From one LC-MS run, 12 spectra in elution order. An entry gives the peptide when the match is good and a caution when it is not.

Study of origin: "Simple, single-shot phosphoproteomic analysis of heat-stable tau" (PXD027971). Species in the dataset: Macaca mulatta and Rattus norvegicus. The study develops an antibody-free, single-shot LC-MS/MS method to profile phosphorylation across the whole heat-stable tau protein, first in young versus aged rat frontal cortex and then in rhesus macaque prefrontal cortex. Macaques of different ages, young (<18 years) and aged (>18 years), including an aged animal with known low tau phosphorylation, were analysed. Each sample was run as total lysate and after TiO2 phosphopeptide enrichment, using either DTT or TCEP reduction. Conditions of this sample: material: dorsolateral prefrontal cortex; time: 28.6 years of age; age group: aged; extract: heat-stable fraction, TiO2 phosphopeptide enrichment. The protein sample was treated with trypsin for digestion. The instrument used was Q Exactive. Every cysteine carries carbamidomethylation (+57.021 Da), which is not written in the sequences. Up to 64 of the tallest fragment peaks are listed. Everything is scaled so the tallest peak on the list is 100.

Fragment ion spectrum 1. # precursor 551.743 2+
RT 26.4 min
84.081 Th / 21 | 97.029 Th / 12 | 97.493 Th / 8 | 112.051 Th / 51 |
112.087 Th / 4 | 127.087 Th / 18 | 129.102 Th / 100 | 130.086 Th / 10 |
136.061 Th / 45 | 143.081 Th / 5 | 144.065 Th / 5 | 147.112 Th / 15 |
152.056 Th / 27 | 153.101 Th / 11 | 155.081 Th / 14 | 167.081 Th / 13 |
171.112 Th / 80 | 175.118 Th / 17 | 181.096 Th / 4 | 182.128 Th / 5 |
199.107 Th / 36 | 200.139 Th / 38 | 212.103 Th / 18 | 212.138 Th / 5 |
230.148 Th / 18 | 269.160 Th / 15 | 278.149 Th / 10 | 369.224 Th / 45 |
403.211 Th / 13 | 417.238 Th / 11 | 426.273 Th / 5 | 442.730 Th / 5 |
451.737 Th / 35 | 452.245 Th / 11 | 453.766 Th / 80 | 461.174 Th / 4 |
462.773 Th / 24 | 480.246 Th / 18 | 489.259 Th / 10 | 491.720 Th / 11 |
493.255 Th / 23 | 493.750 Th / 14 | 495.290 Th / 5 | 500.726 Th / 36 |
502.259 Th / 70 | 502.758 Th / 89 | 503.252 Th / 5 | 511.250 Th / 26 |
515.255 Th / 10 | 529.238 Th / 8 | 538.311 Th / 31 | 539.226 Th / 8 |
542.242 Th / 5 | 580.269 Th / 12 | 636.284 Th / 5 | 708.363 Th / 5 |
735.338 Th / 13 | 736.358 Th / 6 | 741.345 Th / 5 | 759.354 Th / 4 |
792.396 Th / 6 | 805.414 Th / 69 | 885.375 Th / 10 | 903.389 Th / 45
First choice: unidentified
Observed mass: 1101.471 Da

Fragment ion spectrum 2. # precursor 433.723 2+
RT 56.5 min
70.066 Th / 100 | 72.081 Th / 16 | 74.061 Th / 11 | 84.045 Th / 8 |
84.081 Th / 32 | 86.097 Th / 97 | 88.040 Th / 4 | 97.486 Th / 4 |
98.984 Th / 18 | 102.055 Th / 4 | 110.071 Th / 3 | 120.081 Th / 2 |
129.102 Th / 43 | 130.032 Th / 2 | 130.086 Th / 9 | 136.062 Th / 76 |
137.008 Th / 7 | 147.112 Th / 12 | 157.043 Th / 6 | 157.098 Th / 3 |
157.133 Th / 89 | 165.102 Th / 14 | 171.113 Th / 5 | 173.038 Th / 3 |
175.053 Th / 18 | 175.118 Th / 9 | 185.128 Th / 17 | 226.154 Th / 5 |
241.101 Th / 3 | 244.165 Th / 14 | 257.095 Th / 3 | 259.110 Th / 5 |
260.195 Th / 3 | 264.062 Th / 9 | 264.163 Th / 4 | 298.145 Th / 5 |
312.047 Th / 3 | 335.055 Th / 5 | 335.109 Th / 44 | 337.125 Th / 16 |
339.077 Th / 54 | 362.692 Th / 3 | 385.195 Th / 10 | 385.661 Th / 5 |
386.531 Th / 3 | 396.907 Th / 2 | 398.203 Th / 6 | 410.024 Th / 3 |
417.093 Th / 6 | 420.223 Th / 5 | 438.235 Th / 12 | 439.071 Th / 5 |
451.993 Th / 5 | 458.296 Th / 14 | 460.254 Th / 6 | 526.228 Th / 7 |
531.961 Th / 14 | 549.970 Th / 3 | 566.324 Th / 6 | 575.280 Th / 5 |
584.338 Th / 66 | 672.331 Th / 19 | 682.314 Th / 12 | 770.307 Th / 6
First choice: ALGS(+79.97)PTLK
Est. probability: 0.90
Close rivals: none close
Formula: C35H64N9O14P
Backbone bonds with an ion: 5 of 7
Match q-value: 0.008
Observed mass: 865.431 Da
Peak assignments:
immonium P	70.066
immonium T	74.061
immonium K-NH3	84.081
immonium L/I	86.097
y1-H2O	129.102
y1-NH3	130.086
y1	147.112
a2	157.133
int. LG	171.113
b2	185.128
y2	260.195
y5-H3PO4++	264.163
y7++	398.203
y4	458.296
y6-H3PO4	584.338
y6	682.314

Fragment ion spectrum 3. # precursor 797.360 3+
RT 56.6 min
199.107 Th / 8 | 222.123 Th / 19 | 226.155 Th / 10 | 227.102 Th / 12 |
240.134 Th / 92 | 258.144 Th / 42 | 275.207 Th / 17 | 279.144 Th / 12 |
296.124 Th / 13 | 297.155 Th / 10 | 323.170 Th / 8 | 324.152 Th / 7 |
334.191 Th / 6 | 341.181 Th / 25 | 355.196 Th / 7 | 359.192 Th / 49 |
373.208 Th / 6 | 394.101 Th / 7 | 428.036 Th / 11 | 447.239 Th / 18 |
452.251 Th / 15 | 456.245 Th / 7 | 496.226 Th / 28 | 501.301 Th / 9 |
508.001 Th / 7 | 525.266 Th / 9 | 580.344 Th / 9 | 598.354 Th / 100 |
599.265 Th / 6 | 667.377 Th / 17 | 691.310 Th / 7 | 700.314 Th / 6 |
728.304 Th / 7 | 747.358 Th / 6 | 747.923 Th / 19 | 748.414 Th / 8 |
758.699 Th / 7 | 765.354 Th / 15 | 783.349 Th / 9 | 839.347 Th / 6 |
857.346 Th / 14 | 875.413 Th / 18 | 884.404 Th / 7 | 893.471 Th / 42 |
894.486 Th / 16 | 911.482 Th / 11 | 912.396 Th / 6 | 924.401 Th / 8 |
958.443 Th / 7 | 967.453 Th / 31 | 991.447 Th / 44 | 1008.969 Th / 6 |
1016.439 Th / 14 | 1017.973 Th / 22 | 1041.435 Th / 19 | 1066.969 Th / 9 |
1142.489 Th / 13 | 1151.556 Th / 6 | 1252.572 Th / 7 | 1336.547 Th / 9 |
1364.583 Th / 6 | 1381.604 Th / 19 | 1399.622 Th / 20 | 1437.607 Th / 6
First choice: no peptide assigned
Observed mass: 2389.058 Da

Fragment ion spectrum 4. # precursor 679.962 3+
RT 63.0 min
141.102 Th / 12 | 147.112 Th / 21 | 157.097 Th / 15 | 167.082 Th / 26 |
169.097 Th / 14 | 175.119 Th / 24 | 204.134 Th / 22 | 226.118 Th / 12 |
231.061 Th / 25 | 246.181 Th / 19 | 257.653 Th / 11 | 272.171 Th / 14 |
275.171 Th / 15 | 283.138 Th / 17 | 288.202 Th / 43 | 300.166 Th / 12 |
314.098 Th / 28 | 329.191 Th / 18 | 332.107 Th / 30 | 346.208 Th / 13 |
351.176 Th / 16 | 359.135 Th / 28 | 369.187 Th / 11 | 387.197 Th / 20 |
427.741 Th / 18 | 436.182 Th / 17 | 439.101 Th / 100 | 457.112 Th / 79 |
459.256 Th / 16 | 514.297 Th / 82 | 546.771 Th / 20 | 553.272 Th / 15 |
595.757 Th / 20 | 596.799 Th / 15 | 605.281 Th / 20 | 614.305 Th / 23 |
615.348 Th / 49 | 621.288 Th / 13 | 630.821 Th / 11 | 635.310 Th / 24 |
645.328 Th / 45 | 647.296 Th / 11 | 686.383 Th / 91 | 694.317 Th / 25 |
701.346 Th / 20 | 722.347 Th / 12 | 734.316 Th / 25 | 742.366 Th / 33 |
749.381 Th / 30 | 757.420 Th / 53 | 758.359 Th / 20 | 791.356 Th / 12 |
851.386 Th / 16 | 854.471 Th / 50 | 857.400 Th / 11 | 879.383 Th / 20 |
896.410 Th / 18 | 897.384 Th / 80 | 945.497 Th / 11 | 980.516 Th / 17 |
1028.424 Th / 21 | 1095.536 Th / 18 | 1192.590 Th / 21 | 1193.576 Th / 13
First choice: GNKSPS(+79.97)PPDGS(+79.97)PAATPEIR
Est. probability: 0.85
Close rivals: GNKS(+79.97)PSPPDGS(+79.97)PAATPEIR (0.15)
Localization is not certain.
Formula: C79H130N24O35P2
Backbone bonds with an ion: 10 of 18
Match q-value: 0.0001
Observed mass: 2036.864 Da
Peak assignments for the leading candidate:
y1	175.119
y4++	257.653
a3	272.171
b3-NH3	283.138
y2	288.202
b3	300.166
b4-H2O	369.187
b4	387.197
y8++	427.741
y4	514.297
b6-H3PO4	553.272
y12-H3PO4++	596.799
y5	615.348
y13-H3PO4++	645.328
prec-H3PO4+++	647.296
y6	686.383
y13++	694.317
y7	757.420
y8	854.471
y10-H3PO4	980.516
y11-H3PO4	1095.536
y12-H3PO4	1192.590

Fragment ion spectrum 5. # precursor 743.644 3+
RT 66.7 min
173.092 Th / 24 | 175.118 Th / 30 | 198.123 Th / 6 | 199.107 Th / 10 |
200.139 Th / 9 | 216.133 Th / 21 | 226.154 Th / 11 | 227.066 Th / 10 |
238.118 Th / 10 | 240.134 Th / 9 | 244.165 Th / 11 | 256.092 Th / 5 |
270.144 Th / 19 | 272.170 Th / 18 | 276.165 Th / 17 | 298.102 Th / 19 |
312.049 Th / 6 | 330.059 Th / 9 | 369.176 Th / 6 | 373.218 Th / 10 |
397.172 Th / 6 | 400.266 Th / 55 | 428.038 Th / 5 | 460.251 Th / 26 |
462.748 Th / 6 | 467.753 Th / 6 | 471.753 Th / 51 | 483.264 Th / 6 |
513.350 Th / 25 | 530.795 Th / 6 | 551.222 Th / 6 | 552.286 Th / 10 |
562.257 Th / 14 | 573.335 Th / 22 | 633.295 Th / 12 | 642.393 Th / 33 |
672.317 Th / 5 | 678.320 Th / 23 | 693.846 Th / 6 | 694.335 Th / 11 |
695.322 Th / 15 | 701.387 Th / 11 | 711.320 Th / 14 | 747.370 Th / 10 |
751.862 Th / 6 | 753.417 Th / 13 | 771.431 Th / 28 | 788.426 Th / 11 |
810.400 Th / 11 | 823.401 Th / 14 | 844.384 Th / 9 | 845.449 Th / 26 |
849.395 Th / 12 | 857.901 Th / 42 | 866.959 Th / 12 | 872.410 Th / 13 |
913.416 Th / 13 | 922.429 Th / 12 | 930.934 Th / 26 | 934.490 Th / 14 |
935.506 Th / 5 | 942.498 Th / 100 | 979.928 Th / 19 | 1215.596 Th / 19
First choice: TASETRS(+79.97)EGS(+79.97)EYEEIPKR
Est. probability: 0.30
Close rivals: TAS(+79.97)ETRSEGS(+79.97)EYEEIPKR (0.30); TASET(+79.97)RSEGS(+79.97)EYEEIPKR (0.15); TAS(+79.97)ETRS(+79.97)EGSEYEEIPKR (0.10); anything else (0.15)
Localization is not certain.
Observed mass: 2227.910 Da
Peak assignments for the leading candidate:
b2	173.092
y1	175.118
y3	400.266
y7++	467.753
y4	513.350
y5	642.393
y6-H2O	753.417
y6	771.431
b8-H3PO4	844.384
y7	934.490
y16-H3PO4++	979.928

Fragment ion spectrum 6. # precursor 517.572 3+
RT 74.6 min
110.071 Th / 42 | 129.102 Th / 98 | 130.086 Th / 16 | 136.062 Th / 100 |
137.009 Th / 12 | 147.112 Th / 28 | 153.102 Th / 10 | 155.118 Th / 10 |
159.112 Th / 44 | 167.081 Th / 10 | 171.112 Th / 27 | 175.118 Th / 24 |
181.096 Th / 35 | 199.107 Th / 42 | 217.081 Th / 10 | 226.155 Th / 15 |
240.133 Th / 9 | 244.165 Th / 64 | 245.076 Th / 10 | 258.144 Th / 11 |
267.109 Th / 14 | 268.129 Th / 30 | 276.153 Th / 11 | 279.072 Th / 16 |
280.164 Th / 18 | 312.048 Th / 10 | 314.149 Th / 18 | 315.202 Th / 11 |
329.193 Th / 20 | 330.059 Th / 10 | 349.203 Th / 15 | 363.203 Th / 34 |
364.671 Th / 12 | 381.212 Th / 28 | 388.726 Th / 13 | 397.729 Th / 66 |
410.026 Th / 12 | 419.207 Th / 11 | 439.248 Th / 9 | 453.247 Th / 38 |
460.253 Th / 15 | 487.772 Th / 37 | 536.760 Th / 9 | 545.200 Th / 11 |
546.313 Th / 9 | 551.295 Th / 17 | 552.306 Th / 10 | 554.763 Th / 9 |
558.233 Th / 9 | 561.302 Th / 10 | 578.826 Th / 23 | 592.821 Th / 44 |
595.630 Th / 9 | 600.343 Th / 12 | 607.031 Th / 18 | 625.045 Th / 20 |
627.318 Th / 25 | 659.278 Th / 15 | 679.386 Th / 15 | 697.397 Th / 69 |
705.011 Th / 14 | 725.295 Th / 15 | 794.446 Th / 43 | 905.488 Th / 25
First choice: T(+79.97)PSLPT(+79.97)PPAREPK
Est. probability: 0.80
Close rivals: TPS(+79.97)LPT(+79.97)PPAREPK (0.20)
Localization is not certain.
Observed mass: 1549.694 Da
Peak assignments for the leading candidate:
y1-H2O	129.102
y1-NH3	130.086
y1	147.112
b2-H3PO4	181.096
y2-H2O	226.155
y2	244.165
b3-H3PO4	268.129
b2	279.072
y6++	349.203
b4-H3PO4	381.212
y7-H2O++	388.726
y7++	397.729
y8-H3PO4++	439.248
y9-H3PO4++	487.772
y9++	536.760
int. PPARE	551.295
b5-H2O	558.233
y5	600.343
b6-H3PO4	659.278
y6-H2O	679.386
y6	697.397
y7	794.446

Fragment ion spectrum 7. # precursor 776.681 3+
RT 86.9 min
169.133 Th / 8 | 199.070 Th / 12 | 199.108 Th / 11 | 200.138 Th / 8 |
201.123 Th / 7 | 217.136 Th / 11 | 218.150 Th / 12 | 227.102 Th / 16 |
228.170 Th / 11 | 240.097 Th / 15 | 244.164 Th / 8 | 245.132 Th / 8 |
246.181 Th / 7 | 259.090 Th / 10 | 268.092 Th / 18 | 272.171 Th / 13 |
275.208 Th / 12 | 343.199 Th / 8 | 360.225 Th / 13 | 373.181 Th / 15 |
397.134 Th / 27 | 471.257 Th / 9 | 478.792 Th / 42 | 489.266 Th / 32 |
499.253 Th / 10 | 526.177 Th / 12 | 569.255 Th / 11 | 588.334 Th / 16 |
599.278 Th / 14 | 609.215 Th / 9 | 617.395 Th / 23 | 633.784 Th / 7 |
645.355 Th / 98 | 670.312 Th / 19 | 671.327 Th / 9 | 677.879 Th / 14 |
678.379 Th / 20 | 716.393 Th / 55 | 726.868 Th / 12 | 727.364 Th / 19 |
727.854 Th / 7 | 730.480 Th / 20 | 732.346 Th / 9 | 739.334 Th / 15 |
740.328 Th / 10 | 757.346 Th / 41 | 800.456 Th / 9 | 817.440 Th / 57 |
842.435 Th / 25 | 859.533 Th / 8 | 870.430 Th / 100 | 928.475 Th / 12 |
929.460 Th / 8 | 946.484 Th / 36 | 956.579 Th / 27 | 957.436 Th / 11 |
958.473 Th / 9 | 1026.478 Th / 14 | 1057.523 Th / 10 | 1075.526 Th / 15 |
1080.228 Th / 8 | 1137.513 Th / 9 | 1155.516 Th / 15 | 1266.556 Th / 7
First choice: SERPEASLS(+79.97)SEEETAGVENVK
Est. probability: 0.55
Close rivals: SERPEASLSS(+79.97)EEETAGVENVK (0.40)
Localization is not certain.
Observed mass: 2327.021 Da
Peak assignments for the leading candidate:
b2-H2O	199.070
int. PE-CO	199.108
int. SL	201.123
int. PE	227.102
y2-H2O	228.170
y2	246.181
int. EE	259.090
y3-NH3	343.199
y3	360.225
b3	373.181
y4-H2O	471.257
y4	489.266
y5	588.334
b5	599.278
y6	645.355
b6	670.312
y7	716.393
b7-H2O	739.334
b7	757.346
y8	817.440
a8	842.435
b8	870.430
y9-H2O	928.475
y9-NH3	929.460
y9	946.484
b10-H3PO4	1026.478
y10-H2O	1057.523
y10	1075.526
b11-H3PO4	1155.516

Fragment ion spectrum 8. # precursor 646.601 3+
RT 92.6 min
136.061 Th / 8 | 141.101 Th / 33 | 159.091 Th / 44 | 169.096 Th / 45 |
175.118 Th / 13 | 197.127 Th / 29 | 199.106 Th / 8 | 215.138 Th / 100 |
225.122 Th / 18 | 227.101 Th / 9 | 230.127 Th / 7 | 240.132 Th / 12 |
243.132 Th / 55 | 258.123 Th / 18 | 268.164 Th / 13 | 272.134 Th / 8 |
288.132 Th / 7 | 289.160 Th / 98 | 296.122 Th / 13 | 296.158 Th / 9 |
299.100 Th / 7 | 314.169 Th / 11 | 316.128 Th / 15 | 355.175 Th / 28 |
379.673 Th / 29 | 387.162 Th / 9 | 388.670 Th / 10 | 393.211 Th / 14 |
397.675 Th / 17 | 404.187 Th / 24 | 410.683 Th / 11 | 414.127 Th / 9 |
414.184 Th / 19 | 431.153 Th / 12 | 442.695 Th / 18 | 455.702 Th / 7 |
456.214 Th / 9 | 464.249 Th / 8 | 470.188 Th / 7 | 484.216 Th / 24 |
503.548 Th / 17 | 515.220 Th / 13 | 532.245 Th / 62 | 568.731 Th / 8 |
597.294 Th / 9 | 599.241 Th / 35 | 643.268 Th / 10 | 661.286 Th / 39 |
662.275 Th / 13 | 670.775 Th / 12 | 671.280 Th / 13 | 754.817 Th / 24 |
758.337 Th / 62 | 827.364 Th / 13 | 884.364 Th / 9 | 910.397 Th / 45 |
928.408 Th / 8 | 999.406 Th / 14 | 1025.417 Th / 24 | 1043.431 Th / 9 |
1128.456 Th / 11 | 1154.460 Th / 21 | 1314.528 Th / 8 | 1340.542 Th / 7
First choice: ELAPAWEDTS(+79.97)PEQDNR
Est. probability: 0.98
Close rivals: none close
Formula: C78H117N22O34P
Backbone bonds with an ion: 8 of 15
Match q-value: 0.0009
Observed mass: 1936.781 Da
Peak assignments:
int. AP-CO	141.101
immonium W	159.091
int. AP	169.096
y1	175.118
int. PE-CO	199.106
a2	215.138
b2-H2O	225.122
int. PE	227.101
int. AW-CO	230.127
int. APA	240.132
b2	243.132
int. AW	258.123
y2-NH3	272.134
int. WE-CO	288.132
y2	289.160
b3-H2O	296.158
b3	314.169
int. WE	316.128
int. PAW	355.175
y6++	379.673
y3-NH3	387.162
b4-H2O	393.211
y3	404.187
y7-H3PO4++	414.184
int. WED	431.153
b5-H2O	464.249
int. PEQD	470.188
int. PAWE	484.216
y4-NH3	515.220
y4	532.245
int. PAWED	599.241
y5	661.286
y6	758.337
y7-H3PO4	827.364
y8-H3PO4	928.408
y9-H3PO4	1043.431

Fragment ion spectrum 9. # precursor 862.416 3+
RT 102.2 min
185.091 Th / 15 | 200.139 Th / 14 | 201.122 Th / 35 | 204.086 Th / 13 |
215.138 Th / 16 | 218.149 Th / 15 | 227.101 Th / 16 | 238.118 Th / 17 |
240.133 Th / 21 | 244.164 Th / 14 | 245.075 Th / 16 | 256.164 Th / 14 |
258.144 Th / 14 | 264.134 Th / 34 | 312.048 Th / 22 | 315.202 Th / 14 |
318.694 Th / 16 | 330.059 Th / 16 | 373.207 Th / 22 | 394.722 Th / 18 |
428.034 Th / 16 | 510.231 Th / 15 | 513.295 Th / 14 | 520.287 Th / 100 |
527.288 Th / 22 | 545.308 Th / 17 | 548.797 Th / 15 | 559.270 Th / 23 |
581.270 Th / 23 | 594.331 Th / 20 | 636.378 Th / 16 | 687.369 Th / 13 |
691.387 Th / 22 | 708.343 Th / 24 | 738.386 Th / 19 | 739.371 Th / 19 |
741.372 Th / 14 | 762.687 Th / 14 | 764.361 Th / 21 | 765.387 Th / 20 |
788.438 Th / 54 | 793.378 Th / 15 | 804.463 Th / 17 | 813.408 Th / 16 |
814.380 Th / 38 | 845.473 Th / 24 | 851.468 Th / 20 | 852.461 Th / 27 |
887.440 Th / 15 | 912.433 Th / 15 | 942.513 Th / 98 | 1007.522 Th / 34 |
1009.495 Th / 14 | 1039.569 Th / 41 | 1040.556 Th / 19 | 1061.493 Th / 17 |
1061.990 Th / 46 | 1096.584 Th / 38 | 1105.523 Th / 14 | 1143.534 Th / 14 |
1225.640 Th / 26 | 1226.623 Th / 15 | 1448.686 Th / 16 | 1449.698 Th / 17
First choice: AADRLPNLSS(+79.97)PSAEGPPGPPPGPAPR
Est. probability: 0.55
Close rivals: AADRLPNLS(+79.97)SPSAEGPPGPPPGPAPR (0.30); anything else (0.15)
Localization is not certain.
Observed mass: 2584.226 Da
Peak assignments for the leading candidate:
y8++	394.722
y11++	520.287
b5	527.288
y12++	548.797
y6	594.331
y7	691.387
b7	738.386
y8	788.438
y9	845.473
b8	851.468
y10	942.513
b10-H3PO4	1007.522
y11	1039.569
y12	1096.584
y13	1225.640
b15-H3PO4	1448.686
b15-H3PO4 isotope	1449.698

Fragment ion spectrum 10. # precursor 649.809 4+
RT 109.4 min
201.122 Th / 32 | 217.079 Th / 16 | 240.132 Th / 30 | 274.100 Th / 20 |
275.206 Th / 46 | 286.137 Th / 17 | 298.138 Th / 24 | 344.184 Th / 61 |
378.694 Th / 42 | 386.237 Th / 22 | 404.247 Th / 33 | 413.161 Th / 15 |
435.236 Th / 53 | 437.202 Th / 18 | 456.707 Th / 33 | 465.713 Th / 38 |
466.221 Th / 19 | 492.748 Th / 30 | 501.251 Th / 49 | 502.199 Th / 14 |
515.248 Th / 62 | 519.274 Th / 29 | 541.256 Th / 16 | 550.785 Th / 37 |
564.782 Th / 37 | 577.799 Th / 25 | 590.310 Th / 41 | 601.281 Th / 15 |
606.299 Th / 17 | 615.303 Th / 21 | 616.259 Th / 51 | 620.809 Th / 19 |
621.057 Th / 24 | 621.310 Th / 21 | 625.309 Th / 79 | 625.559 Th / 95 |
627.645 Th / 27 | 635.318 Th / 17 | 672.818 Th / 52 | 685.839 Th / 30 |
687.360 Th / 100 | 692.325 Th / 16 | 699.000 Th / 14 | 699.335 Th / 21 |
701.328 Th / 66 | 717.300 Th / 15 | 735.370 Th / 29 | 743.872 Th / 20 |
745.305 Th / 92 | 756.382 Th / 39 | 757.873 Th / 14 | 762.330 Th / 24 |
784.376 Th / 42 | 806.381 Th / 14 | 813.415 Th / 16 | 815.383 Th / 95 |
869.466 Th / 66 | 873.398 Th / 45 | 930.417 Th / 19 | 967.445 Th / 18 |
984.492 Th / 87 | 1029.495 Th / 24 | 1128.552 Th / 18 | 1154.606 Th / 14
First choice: no peptide assigned
Observed mass: 2595.207 Da

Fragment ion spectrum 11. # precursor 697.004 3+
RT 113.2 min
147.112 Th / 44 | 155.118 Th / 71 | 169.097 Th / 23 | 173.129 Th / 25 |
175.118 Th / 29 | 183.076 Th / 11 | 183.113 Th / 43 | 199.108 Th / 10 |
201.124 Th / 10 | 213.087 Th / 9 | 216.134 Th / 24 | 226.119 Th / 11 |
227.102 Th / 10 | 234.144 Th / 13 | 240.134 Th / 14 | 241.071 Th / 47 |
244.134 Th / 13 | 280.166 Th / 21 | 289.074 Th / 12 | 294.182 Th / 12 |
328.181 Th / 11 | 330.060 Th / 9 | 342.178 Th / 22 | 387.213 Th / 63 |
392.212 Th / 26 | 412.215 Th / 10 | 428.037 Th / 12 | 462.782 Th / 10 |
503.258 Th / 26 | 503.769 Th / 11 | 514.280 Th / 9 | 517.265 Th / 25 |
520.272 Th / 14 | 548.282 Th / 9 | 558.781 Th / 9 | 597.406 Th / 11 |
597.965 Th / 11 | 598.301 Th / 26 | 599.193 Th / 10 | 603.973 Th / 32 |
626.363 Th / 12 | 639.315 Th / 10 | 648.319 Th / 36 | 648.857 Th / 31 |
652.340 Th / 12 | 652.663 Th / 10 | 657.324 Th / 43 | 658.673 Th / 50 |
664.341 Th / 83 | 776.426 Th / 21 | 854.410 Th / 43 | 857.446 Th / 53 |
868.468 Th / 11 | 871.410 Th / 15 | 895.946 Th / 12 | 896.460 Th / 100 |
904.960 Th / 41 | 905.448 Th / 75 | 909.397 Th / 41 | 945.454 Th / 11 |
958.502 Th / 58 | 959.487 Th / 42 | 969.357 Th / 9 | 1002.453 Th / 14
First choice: S(+79.97)LPDRTPFHTSLHQGTSK
Est. probability: 0.75
Close rivals: SLPDRT(+79.97)PFHTSLHQGTSK (0.25)
Localization is not certain.
Observed mass: 2087.990 Da
Peak assignments for the leading candidate:
y1	147.112
b2-H3PO4	183.113
y2-H2O	216.134
y2	234.144
b3-H3PO4	280.166
y4	392.212
b9-H3PO4++	517.265
y5	520.272
y10++	548.282
y6-H2O	639.315
b6-H3PO4	652.340
y6	657.324
prec-H3PO4+++	664.341
y8	857.446
y16-H2O++	895.946
b8-H3PO4	896.460
y16++	904.960
y9	958.502

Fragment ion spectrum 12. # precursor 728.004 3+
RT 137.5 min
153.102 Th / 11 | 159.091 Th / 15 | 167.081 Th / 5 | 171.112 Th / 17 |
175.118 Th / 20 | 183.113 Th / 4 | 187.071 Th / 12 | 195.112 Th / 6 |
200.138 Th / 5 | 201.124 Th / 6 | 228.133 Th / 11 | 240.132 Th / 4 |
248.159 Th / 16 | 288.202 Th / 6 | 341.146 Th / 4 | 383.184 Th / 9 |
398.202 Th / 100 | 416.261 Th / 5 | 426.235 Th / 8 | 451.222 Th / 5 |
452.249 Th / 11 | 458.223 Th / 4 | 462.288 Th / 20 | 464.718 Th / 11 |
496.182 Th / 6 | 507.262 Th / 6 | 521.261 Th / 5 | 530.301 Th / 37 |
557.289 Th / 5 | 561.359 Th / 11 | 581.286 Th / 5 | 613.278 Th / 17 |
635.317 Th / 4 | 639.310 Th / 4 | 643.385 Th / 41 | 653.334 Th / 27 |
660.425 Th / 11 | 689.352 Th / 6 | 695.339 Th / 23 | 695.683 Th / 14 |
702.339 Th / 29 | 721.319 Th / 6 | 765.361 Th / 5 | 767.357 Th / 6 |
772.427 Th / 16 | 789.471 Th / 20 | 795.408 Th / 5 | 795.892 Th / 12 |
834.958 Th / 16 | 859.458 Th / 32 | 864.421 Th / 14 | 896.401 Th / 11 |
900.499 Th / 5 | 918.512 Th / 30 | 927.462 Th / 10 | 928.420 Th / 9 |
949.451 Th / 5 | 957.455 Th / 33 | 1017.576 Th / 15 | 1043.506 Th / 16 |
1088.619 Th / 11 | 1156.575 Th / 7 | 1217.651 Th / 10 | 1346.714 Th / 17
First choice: GLGEHRDYLS(+79.97)DSELNQLR
Est. probability: 0.99
Close rivals: none close
Formula: C88H141N28O35P
Backbone bonds with an ion: 12 of 17
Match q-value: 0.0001
Observed mass: 2180.990 Da
Peak assignments:
b2-H2O	153.102
b2	171.112
y1	175.118
int. GE	187.071
a3	200.138
b3	228.133
y2	288.202
b7++	383.184
y3	416.261
b8++	464.718
b9++	521.261
y4	530.301
b11-H3PO4++	613.278
y5	643.385
prec-H3PO4+++	695.339
b13-H3PO4++	721.319
b7	765.361
y6	772.427
y13-H3PO4++	795.892
y7	859.458
y14-H3PO4++	864.421
b8	928.420
y8-NH3	957.455
y9-H3PO4	1043.506